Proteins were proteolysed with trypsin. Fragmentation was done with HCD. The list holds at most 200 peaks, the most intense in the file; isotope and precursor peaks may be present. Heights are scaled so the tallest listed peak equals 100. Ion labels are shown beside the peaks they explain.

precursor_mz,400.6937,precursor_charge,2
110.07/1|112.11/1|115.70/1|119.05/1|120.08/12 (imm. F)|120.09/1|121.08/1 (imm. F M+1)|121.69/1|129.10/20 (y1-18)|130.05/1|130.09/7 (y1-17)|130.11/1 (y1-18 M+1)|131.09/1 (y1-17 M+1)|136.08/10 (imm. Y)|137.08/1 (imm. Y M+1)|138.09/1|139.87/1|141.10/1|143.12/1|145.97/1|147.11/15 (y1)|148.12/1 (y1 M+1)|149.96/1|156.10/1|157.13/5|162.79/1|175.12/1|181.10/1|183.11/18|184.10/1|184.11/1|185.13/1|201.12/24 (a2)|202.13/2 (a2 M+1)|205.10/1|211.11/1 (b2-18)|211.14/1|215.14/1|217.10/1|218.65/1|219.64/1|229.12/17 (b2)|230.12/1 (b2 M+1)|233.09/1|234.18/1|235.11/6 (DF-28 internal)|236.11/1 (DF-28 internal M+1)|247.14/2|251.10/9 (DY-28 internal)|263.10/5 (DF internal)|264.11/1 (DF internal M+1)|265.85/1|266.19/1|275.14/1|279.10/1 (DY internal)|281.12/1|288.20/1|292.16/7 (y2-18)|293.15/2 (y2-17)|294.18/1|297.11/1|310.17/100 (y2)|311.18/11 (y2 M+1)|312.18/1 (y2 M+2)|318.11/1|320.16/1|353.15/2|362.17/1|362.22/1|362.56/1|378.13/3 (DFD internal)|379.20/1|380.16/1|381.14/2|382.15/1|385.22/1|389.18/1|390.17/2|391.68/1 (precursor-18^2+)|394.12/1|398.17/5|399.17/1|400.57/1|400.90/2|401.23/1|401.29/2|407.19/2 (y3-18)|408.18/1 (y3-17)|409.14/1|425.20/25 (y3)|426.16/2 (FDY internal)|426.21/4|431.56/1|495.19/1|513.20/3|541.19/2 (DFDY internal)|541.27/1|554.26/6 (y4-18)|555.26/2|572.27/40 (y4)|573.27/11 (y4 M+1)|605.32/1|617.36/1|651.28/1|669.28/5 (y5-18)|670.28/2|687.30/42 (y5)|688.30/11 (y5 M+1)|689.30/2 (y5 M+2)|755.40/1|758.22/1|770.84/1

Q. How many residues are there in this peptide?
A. 6 amino acid residues.

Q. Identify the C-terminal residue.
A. It is lysine (K).

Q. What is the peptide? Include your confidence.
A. LDFDYK - 0.99

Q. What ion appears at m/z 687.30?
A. That's y5 at m/z 687.30, in other words the last 5 residues (DFDYK), charge 1+.

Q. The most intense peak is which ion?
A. Assignment for m/z 310.17: y2, i.e. the last 2 residues (YK), charge 1+.

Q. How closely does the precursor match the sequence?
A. Calculated m/z 400.6949 implies an error of -3.0 ppm.